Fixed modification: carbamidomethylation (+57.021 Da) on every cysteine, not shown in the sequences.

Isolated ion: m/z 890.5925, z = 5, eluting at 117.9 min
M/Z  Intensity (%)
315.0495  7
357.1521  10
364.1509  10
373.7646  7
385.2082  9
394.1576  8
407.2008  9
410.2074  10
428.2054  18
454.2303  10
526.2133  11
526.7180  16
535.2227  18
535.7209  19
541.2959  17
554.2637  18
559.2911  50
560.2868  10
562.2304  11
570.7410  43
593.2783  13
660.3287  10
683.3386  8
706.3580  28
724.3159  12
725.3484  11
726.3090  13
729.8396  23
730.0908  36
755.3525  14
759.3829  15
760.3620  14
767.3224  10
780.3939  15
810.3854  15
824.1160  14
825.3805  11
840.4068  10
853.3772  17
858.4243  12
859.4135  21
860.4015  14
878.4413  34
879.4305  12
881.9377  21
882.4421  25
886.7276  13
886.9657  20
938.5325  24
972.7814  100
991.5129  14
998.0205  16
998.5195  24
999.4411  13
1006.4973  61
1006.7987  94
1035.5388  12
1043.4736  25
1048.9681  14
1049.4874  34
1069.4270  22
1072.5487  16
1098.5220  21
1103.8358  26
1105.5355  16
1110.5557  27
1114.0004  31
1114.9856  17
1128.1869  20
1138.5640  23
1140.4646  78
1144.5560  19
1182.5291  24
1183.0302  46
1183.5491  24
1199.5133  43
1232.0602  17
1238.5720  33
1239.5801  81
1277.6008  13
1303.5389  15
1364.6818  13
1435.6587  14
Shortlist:
- NQNVHMESEAYETPENIVHGSGSQLFDHVAECLGDFMEK | very likely
Modifications: only the fixed ones | Molecular formula: C189H282N52O67S3 | Precursor error: -3.6 ppm | Cleavages seen: 18 of 38 | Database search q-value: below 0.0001 | Observed mass: 4447.926 Da
Annotation:
407.2008	y(3)
554.2637	y(4)
726.3090	y(6)
999.4411	y(8)
1199.5133	y(10)
1435.6587	y(12)
1114.0004	y(20)(2+)
1182.5291	y(21)(2+)
1232.0602	y(22)(2+)
859.4135	y(23)(3+)
972.7814	y(26)(3+)
1049.4874	y(28)(3+)
1103.8358	y(29)(3+)
357.1521	b(3)
593.2783	b(5)
724.3159	b(6)
853.3772	b(7)
1069.4270	b(9)
535.2227	b(9)(2+)
1140.4646	b(10)
570.7410	b(10)(2+)
1303.5389	b(11)
767.3224	b(13)(2+)
1043.4736	b(18)(2+)
526.2133	b(9)-H2O(2+)
526.7180	b(9)-NH3(2+)
562.2304	b(10)-NH3(2+)
364.1509	internal EAY
454.2303	internal PENI
535.7209	b(9)(2+) M+1
1183.0302	y(21)(2+) M+1

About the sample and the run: Source organism: Cricetulus griseus. The sample: strain: CHO-K1 (monoclonal antibody producing); material: cells; medium: SFM-II; treatment: 37 °C (no shift). For digestion, trypsin was used. Tandem mass spectra were obtained on Orbitrap Eclipse by means of HCD fragmentation.